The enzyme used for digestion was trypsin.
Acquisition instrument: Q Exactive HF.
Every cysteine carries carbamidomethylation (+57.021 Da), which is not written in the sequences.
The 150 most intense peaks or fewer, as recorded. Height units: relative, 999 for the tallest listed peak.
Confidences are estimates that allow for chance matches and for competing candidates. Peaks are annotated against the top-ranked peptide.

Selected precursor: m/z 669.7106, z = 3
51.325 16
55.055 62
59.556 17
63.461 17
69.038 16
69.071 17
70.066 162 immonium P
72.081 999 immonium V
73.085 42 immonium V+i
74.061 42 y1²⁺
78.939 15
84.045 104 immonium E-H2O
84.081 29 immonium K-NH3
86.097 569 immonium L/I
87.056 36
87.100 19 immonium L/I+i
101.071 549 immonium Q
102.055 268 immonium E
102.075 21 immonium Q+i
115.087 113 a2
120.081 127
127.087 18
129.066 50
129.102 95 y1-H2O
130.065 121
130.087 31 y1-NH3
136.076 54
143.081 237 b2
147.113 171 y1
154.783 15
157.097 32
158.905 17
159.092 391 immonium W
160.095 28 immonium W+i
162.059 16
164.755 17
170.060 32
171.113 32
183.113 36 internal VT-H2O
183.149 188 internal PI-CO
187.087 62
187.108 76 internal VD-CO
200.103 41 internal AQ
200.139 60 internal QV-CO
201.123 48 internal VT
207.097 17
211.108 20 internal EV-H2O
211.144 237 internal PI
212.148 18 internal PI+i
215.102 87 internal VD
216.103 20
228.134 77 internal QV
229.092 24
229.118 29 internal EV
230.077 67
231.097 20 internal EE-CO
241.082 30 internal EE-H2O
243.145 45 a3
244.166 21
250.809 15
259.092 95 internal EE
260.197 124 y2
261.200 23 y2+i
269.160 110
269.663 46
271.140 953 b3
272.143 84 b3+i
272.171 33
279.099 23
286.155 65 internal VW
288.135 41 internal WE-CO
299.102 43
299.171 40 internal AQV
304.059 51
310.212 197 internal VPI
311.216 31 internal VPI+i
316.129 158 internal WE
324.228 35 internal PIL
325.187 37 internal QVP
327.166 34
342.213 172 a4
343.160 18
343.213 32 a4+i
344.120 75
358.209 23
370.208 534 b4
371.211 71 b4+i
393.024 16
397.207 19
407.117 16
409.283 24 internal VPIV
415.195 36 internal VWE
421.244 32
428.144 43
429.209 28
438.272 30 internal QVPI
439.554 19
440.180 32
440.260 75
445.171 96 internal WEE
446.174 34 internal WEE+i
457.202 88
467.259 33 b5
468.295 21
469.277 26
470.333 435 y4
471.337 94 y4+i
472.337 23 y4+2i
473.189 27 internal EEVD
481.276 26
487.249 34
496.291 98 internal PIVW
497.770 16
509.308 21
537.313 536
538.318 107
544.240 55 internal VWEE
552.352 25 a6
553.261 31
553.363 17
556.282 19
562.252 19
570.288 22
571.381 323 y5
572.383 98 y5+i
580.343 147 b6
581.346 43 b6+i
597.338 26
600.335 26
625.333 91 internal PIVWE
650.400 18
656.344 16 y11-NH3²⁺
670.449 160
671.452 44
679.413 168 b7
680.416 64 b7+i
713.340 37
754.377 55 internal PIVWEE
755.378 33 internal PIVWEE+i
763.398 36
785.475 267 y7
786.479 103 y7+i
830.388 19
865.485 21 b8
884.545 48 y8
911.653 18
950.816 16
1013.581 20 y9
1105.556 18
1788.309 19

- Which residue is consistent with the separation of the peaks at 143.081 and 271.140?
  Delta = 128.059; match: glutamine (Q) (residue mass 128.059).

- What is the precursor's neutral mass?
  2006.110 Da, from (m/z − 1.00728) × 3.

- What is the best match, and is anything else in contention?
  AAQVPIVWEEVDVTPILK
Confidence in the match: 99%
Probably co-isolated: DNNLLGEFDLNNIPPAPR (3+, m/z 670.34): b2 = 230.077, y2 = 272.171, b3 = 344.120, y4 = 440.260, b4 = 457.202, y5 = 537.313, b5 = 570.288, y6 = 650.400